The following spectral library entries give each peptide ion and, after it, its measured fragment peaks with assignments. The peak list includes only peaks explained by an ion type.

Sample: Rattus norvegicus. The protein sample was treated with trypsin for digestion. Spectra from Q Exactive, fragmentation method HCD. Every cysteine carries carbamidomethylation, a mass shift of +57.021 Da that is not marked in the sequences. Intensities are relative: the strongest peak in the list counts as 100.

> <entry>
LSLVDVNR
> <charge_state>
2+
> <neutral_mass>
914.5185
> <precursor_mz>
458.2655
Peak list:
602.326 <100> = y5+;
503.257 <97> = y4+;
802.445 <90> = y7+;
175.119 <80> = y1+;
715.408 <77> = y6+;
173.128 <65> = a2+;
388.231 <53> = y3+;
201.123 <49> = b2+;
185.165 <44> = int LV-CO;
296.197 <24> = b3-H2O+;
183.114 <16> = b2-H2O+;
213.161 <16> = int LV;
158.093 <16> = y1-NH3+;
187.109 <13> = int VD-CO;
272.135 <10> = y2-NH3+;
784.428 <9> = y7-H2O+;
314.209 <9> = b3+;
215.104 <7> = int VD
END
Estimated probability: 99%

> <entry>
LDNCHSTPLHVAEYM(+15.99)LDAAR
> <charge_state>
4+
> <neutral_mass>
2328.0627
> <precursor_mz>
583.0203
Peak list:
432.219 <100> = y4+;
545.304 <92> = y5+;
317.193 <77> = y3+;
175.119 <66> = y1+;
737.841 <45> = b13++;
673.323 <34> = b12++;
201.124 <22> = a2+;
1038.468 <19> = b9+;
588.269 <19> = b10++;
229.120 <18> = b2+;
158.093 <17> = y1-NH3+;
819.370 <17> = b14++;
637.800 <17> = b11++;
991.485 <16> = y9-CH4SO+;
171.113 <14> = int VA;
246.156 <13> = y2+;
143.118 <11> = int VA-CO;
727.284 <10> = b6+;
201.088 <10> = int AE;
437.213 <10> = int HVAE;
173.092 <9> = int AE-CO;
692.340 <9> = y6+;
828.331 <9> = b7+
END
Estimated probability: 90%

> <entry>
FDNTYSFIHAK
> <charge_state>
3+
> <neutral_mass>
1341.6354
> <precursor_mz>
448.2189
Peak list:
702.389 <100> = y6+;
355.208 <95> = y3+;
235.107 <79> = a2+;
615.362 <51> = y5+;
468.293 <42> = y4+;
218.150 <40> = y2+;
865.452 <40> = y7+;
263.104 <37> = b2+;
147.113 <33> = y1+;
313.114 <22> = int DNT-H2O;
398.218 <22> = int FIH;
322.187 <21> = int IHA;
485.251 <20> = int SFIH;
331.124 <17> = int DNT;
966.495 <16> = y8+;
478.192 <16> = b4+;
684.390 <12> = y6-H2O+
END
Estimated probability: 99%

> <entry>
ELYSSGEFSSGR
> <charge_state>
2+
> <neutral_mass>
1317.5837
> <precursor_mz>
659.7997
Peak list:
913.399 <100> = b8+;
175.119 <98> = y1+;
215.140 <96> = a2+;
243.135 <79> = b2+;
1076.465 <77> = y10+;
826.366 <76> = y8+;
739.335 <53> = y7+;
553.274 <35> = y5+;
406.207 <30> = y4+
END
Estimated probability: 99%